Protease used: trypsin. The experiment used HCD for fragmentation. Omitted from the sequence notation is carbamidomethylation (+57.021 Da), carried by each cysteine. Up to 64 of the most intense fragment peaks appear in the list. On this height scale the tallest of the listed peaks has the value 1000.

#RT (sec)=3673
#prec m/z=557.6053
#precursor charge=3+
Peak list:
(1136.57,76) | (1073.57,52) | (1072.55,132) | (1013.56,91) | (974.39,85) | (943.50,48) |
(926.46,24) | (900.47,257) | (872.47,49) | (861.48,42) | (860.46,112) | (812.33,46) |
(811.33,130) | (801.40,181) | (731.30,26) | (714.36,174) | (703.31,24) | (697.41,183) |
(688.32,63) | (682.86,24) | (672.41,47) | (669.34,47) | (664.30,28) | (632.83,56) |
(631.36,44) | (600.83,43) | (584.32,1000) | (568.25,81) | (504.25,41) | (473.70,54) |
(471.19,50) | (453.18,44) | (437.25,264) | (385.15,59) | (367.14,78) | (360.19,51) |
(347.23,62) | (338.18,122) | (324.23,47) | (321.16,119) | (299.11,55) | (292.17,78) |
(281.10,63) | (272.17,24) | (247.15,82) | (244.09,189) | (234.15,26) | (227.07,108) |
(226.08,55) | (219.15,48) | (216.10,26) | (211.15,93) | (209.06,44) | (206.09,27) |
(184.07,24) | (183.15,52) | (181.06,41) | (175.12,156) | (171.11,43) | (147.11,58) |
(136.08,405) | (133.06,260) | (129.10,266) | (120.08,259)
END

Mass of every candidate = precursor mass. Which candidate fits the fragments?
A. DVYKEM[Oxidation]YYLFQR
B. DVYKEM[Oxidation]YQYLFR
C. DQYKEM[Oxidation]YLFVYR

Option C.

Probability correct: 99%
Assignments:
Imm-F: 120.08
Imm-Y: 136.08
y1+: 175.12
a2+: 216.10
internal-FV-CO: 219.15
b2-H2O+: 226.08
b2-NH3+: 227.07
b2+: 244.09
internal-FV: 247.15
internal-YK: 292.17
y2-NH3+: 321.16
y2+: 338.18
y3+: 437.25
internal-YKEM[Oxidation]: 568.25
y4+: 584.32
y9++: 632.83
b5+: 664.30
y5+: 697.41
y10++: 714.36
b6+: 811.33
y6+: 860.46
y7-CH4SO+: 943.50
b7+: 974.39
y8-CH4SO+: 1072.55